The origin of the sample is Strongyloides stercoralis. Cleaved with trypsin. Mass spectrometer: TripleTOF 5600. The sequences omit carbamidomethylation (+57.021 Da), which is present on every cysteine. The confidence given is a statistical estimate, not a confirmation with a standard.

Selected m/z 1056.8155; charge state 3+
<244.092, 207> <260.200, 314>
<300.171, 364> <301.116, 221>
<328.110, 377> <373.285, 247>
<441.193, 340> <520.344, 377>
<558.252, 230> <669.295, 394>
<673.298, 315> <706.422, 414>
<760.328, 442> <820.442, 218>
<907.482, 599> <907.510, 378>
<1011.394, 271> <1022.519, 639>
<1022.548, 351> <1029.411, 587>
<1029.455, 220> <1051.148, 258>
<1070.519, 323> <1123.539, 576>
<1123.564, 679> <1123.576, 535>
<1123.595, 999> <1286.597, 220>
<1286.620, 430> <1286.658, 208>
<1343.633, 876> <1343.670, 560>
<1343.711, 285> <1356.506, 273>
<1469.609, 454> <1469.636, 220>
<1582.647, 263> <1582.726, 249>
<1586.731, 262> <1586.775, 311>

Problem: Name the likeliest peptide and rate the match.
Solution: LWEEDSGPDPDDLLDQGYTDSNGEFLLK (high)

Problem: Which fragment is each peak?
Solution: 244.092 (int. DQ), 260.200 (y2), 300.171 (b2), 301.116 (int. DQG), 373.285 (y3), 520.344 (y4), 558.252 (b4), 706.422 (y6), 760.328 (b6), 820.442 (y7), 907.482 (y8), 1011.394 (b9-H2O), 1022.519 (y9), 1029.411 (b9), 1051.148 (p-NH3+++), 1070.519 (y19++), 1123.564 (y10), 1286.620 (y11), 1343.633 (y12), 1356.506 (b12), 1469.609 (b13), 1586.731 (y14)

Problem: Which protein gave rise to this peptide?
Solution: HSF_DOMAIN domain-containing protein (A0AAF5CVL5), residues 44 to 71 (not unique: other genes encoding it, 1).

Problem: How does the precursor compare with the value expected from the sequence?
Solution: Since the calculated m/z is 1056.8104, the error works out to +4.8 ppm.

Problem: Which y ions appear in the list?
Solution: y2, y3, y4, y6, y7, y8, y9, y10, y11, y12, y14 and y19.